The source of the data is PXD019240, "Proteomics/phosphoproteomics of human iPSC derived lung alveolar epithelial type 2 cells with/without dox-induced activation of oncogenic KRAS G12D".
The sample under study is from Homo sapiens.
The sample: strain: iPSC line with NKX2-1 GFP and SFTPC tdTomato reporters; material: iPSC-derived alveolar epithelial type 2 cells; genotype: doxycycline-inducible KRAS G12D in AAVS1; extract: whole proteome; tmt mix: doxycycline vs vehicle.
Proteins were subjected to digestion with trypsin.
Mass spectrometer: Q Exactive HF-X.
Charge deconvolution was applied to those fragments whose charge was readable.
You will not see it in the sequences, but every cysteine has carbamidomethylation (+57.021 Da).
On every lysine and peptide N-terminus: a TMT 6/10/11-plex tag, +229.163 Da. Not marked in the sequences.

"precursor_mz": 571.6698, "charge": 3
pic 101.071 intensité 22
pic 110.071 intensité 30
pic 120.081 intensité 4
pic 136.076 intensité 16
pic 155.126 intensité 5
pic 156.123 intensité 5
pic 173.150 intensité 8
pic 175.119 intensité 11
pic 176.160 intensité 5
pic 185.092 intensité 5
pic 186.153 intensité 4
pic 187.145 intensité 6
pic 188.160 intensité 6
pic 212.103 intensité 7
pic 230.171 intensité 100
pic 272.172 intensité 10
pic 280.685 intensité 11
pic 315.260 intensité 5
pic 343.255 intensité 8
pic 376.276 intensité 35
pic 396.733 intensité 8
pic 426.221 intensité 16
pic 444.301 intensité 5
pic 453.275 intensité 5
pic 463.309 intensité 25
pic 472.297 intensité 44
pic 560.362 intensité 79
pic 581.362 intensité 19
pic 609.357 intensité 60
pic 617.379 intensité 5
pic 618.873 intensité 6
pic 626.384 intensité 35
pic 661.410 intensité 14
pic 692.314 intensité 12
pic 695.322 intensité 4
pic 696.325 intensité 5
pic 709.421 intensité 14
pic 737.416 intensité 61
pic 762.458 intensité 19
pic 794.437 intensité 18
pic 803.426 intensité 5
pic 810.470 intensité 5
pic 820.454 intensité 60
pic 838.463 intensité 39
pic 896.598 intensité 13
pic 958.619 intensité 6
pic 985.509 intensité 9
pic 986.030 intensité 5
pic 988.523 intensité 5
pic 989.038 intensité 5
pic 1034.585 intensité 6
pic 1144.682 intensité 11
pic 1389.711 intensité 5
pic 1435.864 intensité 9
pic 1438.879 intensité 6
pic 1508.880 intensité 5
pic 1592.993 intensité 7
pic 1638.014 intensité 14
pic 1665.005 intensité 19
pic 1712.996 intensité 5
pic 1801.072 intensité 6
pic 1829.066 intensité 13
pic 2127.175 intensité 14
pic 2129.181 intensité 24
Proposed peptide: IEHQTITTPSK
Match confidence: very strong, 99%
Modified residues: only the fixed ones
Mass error: +0.1 ppm
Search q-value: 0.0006
Protein: Replication factor C subunit 3 (RFC3, P40938)
Residues: 69-79
Organism: Homo sapiens
Precursor neutral mass: 1711.988 Da
Fragment assignments:
101.071	immonium Q
110.071	immonium H
185.092	internal-PS
230.171	whole tag
272.172	y3-NH3²⁺
280.685	y3²⁺
315.260	a1
343.255	b1
376.276	y1
444.301	a2
463.309	y2
472.297	b2
560.362	y3
581.362	a3
609.357	b3
661.410	y4
709.421	a4
737.416	b4
762.458	y5
810.470	a5
820.454	b5-H2O
838.463	b5
1034.585	b7-H2O
1712.996	precursor